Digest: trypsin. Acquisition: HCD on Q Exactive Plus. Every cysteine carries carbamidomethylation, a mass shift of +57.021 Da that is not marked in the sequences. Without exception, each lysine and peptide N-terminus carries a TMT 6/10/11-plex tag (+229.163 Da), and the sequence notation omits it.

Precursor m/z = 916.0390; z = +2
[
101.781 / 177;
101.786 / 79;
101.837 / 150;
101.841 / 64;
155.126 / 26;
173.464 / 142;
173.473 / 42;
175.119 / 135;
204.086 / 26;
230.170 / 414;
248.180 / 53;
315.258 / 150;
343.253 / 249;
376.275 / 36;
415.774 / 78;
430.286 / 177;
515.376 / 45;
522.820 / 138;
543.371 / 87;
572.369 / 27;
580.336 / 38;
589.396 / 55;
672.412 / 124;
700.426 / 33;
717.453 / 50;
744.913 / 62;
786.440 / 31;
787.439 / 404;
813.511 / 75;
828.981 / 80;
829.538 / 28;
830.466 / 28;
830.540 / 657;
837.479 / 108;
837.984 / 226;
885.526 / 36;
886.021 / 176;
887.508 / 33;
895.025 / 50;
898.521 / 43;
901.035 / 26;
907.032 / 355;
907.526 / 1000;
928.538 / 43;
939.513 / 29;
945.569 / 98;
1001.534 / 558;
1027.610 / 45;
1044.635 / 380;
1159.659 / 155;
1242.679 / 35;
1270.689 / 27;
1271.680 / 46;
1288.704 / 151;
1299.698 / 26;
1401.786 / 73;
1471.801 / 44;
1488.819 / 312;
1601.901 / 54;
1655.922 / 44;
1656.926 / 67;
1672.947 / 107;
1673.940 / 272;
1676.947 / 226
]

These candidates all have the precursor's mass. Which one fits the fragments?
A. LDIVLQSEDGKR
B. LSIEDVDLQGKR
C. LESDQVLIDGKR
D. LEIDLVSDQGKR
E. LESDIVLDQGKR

Option: B; peptide: LSIEDVDLQGKR. Ion matches (b and y): 9 for A, 22 for B, 9 for C, 10 for D and 14 for E.

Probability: 99%
Fragment assignments: y1 175.119, y3 589.396, y4 717.453, y5 830.540, y6 945.569, y7 1044.635, y7^2+ 522.820, y8 1159.659, y8^2+ 580.336, y9 1288.704, y10 1401.786, y11 1488.819, y11^2+ 744.913, b1 343.253, b2 430.286, b3 543.371, b4 672.412, b5 787.439, b7 1001.534, b9 1242.679, b10 1299.698, b11^2+ 828.981, y3-17 572.369, y4-17 700.426, y5-17 813.511, y6-17 928.538, y7-17 1027.610, y9-18 1270.689, y9-17 1271.680, y11-17 1471.801, a1 315.258, a3 515.376, parent-18^2+ 907.032, parent-17^2+ 907.526, whole tag 230.170